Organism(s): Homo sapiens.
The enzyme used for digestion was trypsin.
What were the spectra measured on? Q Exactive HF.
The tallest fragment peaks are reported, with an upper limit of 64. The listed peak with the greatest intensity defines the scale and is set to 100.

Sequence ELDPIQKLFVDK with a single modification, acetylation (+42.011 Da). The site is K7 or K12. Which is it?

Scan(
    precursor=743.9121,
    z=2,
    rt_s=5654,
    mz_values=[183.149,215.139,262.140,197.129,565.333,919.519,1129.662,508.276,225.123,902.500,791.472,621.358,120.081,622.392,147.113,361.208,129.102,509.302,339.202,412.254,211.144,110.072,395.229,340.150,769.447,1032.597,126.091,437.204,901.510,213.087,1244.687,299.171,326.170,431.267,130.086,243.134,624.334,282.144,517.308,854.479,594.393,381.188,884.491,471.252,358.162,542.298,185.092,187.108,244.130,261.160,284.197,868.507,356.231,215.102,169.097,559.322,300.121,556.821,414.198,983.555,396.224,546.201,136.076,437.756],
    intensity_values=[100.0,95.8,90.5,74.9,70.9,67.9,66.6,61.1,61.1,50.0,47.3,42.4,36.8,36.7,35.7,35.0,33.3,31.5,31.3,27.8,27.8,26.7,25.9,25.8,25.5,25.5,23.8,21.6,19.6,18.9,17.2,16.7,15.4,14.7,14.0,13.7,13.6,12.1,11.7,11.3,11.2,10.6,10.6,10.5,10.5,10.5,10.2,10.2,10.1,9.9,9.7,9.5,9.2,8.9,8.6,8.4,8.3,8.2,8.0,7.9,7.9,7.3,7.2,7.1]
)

K7 is the site: ELDPIQK[+42.0106]LFVDK. The site that agrees with y2 at 262.140, y4 at 508.276 and y5 at 621.358 is K7 and not K12.

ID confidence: high
Assignments:
120.08,imm(F)
126.09,imm(K(ac)-NH3)
129.10,y1-H2O
130.09,y1-NH3
147.11,y1
183.15,int. PI-CO
185.09,int. DP-CO
187.11,int. VD-CO
211.14,int. PI
213.09,int. DP
215.10,int. VD
215.14,a2
225.12,b2-H2O
243.13,b2
244.13,y2-H2O
261.16,int. LF
262.14,y2
284.20,int. K[+42.0106]L
299.17,int. QK[+42.0106]
326.17,int. LDP
339.20,int. PIQ
340.15,b3-H2O
358.16,b3
361.21,y3
412.25,int. IQK[+42.0106]
431.27,int. K[+42.0106]LF
437.20,b4-H2O
508.28,y4
556.82,y9-NH3^2+
559.32,int. QK[+42.0106]LF
565.33,y9^2+
621.36,y5
622.39,int. PIQK[+42.0106]L
791.47,y6
901.51,y7-H2O
902.50,y7-NH3
919.52,y7
1129.66,y9
1244.69,y10